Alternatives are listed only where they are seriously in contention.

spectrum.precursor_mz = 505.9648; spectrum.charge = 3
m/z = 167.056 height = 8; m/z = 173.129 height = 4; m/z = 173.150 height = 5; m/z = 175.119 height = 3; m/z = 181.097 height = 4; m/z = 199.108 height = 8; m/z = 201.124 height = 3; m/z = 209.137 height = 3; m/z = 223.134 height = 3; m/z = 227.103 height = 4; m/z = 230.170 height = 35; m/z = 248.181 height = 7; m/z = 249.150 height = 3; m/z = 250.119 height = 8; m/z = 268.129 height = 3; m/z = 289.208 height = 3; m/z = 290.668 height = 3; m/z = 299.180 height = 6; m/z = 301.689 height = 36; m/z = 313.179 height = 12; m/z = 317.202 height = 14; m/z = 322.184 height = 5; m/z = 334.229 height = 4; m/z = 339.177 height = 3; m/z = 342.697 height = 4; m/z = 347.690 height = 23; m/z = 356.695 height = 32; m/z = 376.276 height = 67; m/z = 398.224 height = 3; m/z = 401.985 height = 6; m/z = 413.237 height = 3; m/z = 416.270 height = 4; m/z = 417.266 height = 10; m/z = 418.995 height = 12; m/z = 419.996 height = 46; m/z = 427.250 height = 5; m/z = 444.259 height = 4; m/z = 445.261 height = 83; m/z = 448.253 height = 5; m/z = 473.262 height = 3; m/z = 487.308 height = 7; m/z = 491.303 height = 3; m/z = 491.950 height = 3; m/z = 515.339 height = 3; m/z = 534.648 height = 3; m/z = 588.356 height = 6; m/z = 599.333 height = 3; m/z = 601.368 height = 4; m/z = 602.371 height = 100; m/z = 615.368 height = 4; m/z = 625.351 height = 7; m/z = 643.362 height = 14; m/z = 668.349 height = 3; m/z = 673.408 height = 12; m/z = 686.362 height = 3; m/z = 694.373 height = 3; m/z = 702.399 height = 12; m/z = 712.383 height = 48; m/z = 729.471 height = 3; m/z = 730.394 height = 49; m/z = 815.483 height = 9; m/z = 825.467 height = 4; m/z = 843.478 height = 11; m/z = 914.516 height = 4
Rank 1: [TMT6plex]-SQPTSLAPEK[TMT6plex], firm
Modified residues: a TMT 6/10/11-plex tag on the N-terminus and a TMT 6/10/11-plex tag on K10; Elemental formula: C61[13C]8H116N14[15N]2O21; Monoisotopic mass: 1514.8710 Da; Mass error: +1.0 ppm; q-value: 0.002; Measured neutral mass: 1514.873 Da; Order not fixed by the main ion series: P3-T4, P8-E9
Ions assigned: 602.371 [y3] | 445.261 [b2] | 376.276 [y1] | 730.394 [b5] | 712.383 [b5-H2O] | 301.689 [y3++] | 230.170 [intact tag] | 643.362 [b4] | 317.202 [b1] | 702.399 [a5] | 673.408 [y4] | 843.478 [b6] | 417.266 [a2] | 815.483 [a6] | 199.108 [internal-PT] | 625.351 [b4-H2O] | 487.308 [y2-H2O] | 427.250 [b2-H2O] | 181.097 [internal-PT-H2O] | 615.368 [a4] | 914.516 [b7] | 173.129 [internal-SL-CO] | 825.467 [b6-H2O] | 227.103 [internal-PE] | 201.124 [internal-SL] | 289.208 [a1]

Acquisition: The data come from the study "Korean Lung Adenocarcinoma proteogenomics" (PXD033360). Source species: Homo sapiens. Sample conditions: material: lung tissue; clinical group: never-smoker lung adenocarcinoma without EGFR or ALK alteration; extract: tryptic peptides, high-pH reversed-phase fraction, global proteome; fraction: 10. The proteins had been digested by trypsin. Instrument used: Q Exactive. Fragmentation used: HCD.